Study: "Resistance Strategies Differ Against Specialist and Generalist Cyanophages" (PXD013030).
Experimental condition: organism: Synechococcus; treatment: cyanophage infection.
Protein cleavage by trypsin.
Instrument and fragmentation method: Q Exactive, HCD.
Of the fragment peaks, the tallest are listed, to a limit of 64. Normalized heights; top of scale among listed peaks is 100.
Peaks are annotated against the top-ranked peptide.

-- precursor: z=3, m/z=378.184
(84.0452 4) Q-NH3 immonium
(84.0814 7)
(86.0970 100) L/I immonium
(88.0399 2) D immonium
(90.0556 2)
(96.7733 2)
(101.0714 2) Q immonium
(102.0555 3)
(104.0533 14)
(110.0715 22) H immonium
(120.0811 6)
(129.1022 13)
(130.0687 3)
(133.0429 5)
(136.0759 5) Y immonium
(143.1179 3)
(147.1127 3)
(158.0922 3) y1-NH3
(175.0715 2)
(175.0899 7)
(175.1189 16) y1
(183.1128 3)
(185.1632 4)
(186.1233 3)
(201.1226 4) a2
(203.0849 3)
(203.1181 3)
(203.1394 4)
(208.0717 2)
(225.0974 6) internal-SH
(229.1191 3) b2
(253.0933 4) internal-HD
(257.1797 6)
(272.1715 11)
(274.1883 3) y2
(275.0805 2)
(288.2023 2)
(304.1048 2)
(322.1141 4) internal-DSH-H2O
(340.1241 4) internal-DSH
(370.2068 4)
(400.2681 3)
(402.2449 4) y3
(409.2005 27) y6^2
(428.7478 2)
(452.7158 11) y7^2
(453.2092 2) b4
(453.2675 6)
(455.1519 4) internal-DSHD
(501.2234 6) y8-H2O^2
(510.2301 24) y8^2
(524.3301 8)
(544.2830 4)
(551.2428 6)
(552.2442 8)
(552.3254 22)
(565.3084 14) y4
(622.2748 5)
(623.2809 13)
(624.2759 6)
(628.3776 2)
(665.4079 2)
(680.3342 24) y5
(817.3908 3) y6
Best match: IDSHDYQVR
Match probability: 99%
PTMs: none; Formula: C48H73N15O17; Monoisotopic mass: 1131.5309 Da; Matched intensity: 59%; Bond coverage: 8 of 8